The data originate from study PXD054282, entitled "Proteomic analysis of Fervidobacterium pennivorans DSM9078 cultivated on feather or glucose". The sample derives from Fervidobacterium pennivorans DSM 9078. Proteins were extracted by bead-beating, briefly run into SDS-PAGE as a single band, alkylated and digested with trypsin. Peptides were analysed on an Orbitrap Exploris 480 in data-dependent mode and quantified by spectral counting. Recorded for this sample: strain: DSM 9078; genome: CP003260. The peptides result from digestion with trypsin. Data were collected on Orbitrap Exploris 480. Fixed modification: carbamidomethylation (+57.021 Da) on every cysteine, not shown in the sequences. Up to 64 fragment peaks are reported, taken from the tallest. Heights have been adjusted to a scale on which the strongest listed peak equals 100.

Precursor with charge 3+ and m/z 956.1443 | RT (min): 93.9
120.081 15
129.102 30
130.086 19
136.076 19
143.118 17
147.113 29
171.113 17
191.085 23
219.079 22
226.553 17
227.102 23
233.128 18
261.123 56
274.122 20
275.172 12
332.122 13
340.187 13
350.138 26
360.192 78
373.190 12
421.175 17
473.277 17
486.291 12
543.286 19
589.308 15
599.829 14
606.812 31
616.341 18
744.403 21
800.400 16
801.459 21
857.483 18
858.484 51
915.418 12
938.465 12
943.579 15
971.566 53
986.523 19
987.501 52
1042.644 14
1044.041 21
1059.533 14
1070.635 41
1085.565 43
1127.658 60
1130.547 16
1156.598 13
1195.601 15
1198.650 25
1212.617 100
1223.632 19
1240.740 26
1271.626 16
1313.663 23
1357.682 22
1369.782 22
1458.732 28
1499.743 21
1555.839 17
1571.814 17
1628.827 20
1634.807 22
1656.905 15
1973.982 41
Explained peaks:
mz,ion
147.113,y1 +K
800.400,y6
915.418,y7 +D
1156.598,y9 +KL
1271.626,y10 +D
1634.807,y13 +SYI
1973.982,y16 +PEI
987.501,y16²⁺
1044.041,y17²⁺ +L
1223.632,y20²⁺ +PYV
350.138,b3 +TTM(+15.99)
421.175,b4 +A
129.102,y1-H2O
130.086,y1-NH3
340.187,internal LPE
360.192,internal PYV
473.277,internal PYVL
120.081,imm F
136.076,imm Y
Sequences that fit:
* TTM(+15.99)APYVLPEISYIDKLDYTQNFK, probability 0.90
Elemental formula: C132H200N28O41S
Theoretical neutral mass: 2865.4146 Da
Explained intensity: 30%
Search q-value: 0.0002
Protein's organism: Fervidobacterium pennivorans
Order not fixed by the main ion series: T1-M3, P5-V7, P9-I11, S12-I14, K16-L17, Y19-F23
Probably mixed in: LRFGDVIGIVGIEGETPEELQNNIQK, charge 3, m/z 956.84; its peaks: y2 275.172, b5 589.308, y5 616.341, y6 744.403, b7 801.459, y7 857.483, b8 858.484, b9 971.566, y8 986.523, b10 1070.635, b11 1127.658, y10 1212.617, b12 1240.740, y11 1313.663, b13 1369.782, y13 1499.743, b15 1555.839, b16 1656.905